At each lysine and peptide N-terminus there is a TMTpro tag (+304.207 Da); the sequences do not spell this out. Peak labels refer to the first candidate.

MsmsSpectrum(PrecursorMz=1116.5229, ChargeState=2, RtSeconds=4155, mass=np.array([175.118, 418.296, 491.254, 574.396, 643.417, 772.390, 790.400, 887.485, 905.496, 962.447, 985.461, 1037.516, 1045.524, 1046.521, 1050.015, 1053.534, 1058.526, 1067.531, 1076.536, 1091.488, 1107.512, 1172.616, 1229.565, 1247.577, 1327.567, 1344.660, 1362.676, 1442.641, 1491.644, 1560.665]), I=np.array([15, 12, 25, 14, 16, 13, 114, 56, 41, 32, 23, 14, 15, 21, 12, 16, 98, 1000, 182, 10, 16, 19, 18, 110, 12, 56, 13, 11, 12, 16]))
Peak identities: y_1 +R (175.118), y_4 +TQS (491.254), y_7 +LGE (790.400), y_9 +GD (962.447), y_10 +E (1091.488), y_12 +GV (1247.577), y_14 +ED (1491.644), b_1 +L (418.296), b_2 +R (574.396), b_5 +S(ph)ED (985.461), b_10 (1442.641), y_7-H2O (772.390), y_12-H2O (1229.565), y_15-H3PO4 (1560.665), b_3-H3PO4 (643.417), b_5-H3PO4 (887.485), b_8-H3PO4 (1172.616), b_10-H3PO4 (1344.660), parent-H3PO4++ (1067.531), parent-H2O++ (1107.512)
Shortlist:
- LRS(ph)EDGVEGDLGETQSR	very strong, 99%
PTMs: phosphorylation on S3 | Theoretical neutral mass: 2231.0392 Da | Mass error: -3.6 ppm | Bonds covered: 9 of 16 | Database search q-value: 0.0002

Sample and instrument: Recorded for this sample: fraction: 5. The protease used was trypsin. How were the ions fragmented? By HCD.